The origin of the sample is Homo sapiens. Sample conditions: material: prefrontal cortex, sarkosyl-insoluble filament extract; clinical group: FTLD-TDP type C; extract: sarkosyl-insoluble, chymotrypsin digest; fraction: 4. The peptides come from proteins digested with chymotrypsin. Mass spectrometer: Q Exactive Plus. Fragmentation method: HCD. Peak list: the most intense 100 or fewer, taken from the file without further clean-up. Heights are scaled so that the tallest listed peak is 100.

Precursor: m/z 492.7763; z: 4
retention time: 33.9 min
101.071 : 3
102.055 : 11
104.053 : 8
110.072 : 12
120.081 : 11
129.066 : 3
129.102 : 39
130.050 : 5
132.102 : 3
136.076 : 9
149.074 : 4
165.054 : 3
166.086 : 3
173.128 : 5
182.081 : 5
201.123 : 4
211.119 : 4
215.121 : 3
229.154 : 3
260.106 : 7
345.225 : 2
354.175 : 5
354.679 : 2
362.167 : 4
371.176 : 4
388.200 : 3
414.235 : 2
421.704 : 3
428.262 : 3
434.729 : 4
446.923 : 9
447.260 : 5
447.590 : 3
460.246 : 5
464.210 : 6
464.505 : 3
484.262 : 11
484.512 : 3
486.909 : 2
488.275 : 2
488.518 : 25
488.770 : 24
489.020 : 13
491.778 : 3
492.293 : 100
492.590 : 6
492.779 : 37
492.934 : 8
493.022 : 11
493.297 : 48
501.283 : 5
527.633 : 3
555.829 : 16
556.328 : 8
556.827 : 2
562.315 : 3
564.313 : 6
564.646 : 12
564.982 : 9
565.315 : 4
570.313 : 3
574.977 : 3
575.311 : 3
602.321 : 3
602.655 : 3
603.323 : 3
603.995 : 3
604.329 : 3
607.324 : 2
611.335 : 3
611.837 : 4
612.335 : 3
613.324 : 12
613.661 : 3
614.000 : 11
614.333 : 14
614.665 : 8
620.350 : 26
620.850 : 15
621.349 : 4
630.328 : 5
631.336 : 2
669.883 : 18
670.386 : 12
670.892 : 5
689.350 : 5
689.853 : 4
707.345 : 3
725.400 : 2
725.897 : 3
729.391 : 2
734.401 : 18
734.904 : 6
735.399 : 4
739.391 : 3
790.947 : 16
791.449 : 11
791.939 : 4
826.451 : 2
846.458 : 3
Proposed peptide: KMQLEVEKRGQQQRPL
Reliability: 99%
Other contenders: n/a
Chemical formula: C83H146N28O25S | Theoretical neutral mass: 1967.0735 Da | Precursor error: +1.3 ppm | From protein: Myocardin-related transcription factor B (MRTFB, Q9ULH7) | Precursor neutral mass: 1967.076 Da
Annotated peaks: 101.07 (Imm-Q); 102.06 (Imm-E); 104.05 (Imm-M); 132.10 (y1+); 229.15 (y2+); 260.11 (internal MQ); 371.18 (b3-NH3+); 388.20 (b3+); 446.92 (y11+++); 447.26 (y11+++ isotope); 447.59 (y11+++ 2nd isotope); 484.26 (b4-NH3+); 488.28 (p-H2O++++); 488.52 (p-NH3++++); 488.77 (p-NH3++++ isotope); 489.02 (p-NH3++++ 2nd isotope); 501.28 (b4+); 527.63 (y13+++); 555.83 (y9++); 556.33 (y9++ isotope); 556.83 (y9++ 2nd isotope); 570.31 (y14+++); 611.34 (y10-H2O++); 611.84 (y10-NH3++); 612.34 (y10-NH3++ isotope); 614.00 (y15+++); 614.33 (y15+++ isotope); 614.67 (y15+++ 2nd isotope); 620.35 (y10++); 620.85 (y10++ isotope); 621.35 (y10++ 2nd isotope); 630.33 (b5+); 631.34 (b5+ isotope); 669.88 (y11++); 670.39 (y11++ isotope); 670.89 (y11++ 2nd isotope); 725.40 (y12-H2O++); 725.90 (y12-NH3++); 729.39 (b6+); 734.40 (y12++); 734.90 (y12++ isotope); 735.40 (y12++ 2nd isotope); 790.95 (y13++); 791.45 (y13++ isotope); 826.45 (y7+); 846.46 (y14-NH3++)